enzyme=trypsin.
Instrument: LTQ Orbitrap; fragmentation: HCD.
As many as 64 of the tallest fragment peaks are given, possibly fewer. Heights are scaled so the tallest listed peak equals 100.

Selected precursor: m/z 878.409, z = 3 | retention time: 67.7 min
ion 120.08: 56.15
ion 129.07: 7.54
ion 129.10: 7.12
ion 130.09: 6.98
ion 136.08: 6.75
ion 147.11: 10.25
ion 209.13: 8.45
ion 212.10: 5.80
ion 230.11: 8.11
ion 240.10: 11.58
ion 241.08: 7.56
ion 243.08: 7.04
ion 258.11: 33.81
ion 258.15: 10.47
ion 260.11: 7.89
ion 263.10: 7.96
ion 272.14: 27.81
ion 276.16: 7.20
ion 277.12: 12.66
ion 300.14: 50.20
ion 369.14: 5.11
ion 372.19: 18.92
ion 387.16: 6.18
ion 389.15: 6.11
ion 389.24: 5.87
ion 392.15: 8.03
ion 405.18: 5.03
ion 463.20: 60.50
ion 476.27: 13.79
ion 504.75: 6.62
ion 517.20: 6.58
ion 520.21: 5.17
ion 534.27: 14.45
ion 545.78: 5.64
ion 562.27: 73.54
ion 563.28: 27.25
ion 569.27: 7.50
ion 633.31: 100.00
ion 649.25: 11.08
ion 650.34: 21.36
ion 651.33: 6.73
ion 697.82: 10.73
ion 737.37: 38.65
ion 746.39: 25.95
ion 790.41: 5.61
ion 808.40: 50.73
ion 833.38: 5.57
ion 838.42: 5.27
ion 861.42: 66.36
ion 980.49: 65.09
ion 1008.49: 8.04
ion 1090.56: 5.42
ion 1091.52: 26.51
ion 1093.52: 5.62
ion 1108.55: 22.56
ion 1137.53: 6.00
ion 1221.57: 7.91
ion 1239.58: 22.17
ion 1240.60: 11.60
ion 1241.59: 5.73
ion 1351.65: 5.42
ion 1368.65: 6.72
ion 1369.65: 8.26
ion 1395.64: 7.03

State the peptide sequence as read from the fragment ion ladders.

A precursor at m/z 878.409 with charge 3+ means a neutral mass of 2632.205 Da.

The y ladder begins at 19.018 (water plus a proton) and is read from the C-terminus:
y1 147.11: +128.09 = K
y2 276.16: +129.05 = E
y3 389.24: +113.08 = L/I
y4 476.27: +87.03 = S
y6 650.34: +174.07 = a gap consistent with S + S
y7 737.37: +87.03 = S
y8 808.40: +71.03 = A
y10 980.49: +172.09 = a gap that may be A + T (this step gives no order)
y11 1108.55: +128.06 = Q
y12 1239.58: +131.03 = M
End of the y ladder to MH+: 1393.63 = residues left unassigned

b ions, from the N-terminus, starting at a proton (1.007):
b 300.14: +299.13 = residues left unassigned
b 463.20: +163.06 = Y
b 562.27: +99.07 = V
b 633.31: +71.04 = A
b 746.39: +113.08 = L/I
b 861.42: +115.03 = D
b 1008.49: +147.07 = F
b 1137.53: +129.04 = E

Across the two ladders, b 1137.53 to the complement of y 1239.58: 257.11 = a gap that may be A + W, or E + Q (this step gives no order)

Sequence with mass gaps: <gap 299.13>YVALDFE<gap 257.11>MQ<gap 172.09>AS<gap 174.07>SLEK. Each L may be isoleucine.

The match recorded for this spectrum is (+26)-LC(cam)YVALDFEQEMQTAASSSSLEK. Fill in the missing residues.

- (+26)-LC(cam): calculated 299.130, observed 299.13
- QE: calculated 257.101, observed 257.11
- TA: calculated 172.085, observed 172.09
- SS: calculated 174.064, observed 174.07
The whole peptide comes to 2632.204 Da, against 2632.205 measured.

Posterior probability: 90%
Ion assignments: imm(F) (120.08), y1-H2O (129.10), y1-NH3 (130.09), imm(Y) (136.08), y1 (147.11), internal QT-H2O (212.10), internal QT (230.11), internal EQ-H2O (240.10), internal EQ (258.11), y2-H2O (258.15), internal MQ (260.11), internal DF (263.10), a2 (272.14), y2 (276.16), internal FE (277.12), b2 (300.14), internal QTAA (372.19), y3 (389.24), internal DFE (392.15), internal FEQ (405.18), b3 (463.20), y4 (476.27), a4 (534.27), y11-H2O++ (545.78), b4 (562.27), b5 (633.31), y6 (650.34), y7 (737.37), b6 (746.39), y8 (808.40), b7 (861.42), y10 (980.49), b8 (1008.49), y11-NH3 (1091.52), y11 (1108.55), b9 (1137.53), y12-H2O (1221.57), y12 (1239.58), y13 (1368.65), y13 13C (1369.65)